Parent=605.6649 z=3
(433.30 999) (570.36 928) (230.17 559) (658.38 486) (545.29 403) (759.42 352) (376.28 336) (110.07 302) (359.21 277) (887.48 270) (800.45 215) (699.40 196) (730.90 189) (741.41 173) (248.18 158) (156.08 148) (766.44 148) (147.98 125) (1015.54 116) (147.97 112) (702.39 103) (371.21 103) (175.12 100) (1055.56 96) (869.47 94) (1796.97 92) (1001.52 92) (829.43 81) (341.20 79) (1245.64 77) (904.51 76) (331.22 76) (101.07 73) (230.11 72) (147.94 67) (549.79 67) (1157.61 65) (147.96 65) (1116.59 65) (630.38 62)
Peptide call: (+229.16)-EWLTQQTEHGK(+229.16), 99%
Elemental formula: C75[13C]8H129N19[15N]2O24; Monoisotopic mass: 1813.9728 Da; Mass error: +0.0 ppm; Share of listed intensity explained: 78%; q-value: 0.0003; Taxon: Canis lupus; Neutral mass: 1813.973 Da
Peak labels: {"Q immonium": 101.07, "H immonium": 110.07, "int. TQ": 230.11, "cleaved tag": 230.17, "a(1)": 331.22, "y(4)-H2O 2+": 341.20, "b(1)": 359.21, "y(1)": 376.28, "y(2)": 433.30, "b(2)": 545.29, "y(3)": 570.36, "a(3)": 630.38, "b(3)": 658.38, "y(4)": 699.40, "b(4)-H2O": 741.41, "b(4)": 759.42, "y(5)": 800.45, "b(5)-H2O": 869.47, "b(5)": 887.48, "b(6)": 1015.54, "b(7)": 1116.59, "y(8)": 1157.61, "b(8)": 1245.64}

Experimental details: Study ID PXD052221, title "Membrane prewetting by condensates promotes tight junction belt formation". In terms of species, the sample is from Canis lupus familiaris. Experimental condition: strain: MDCK-II. Proteins were subjected to digestion with trypsin. Tandem mass spectra were obtained on Orbitrap Fusion Lumos.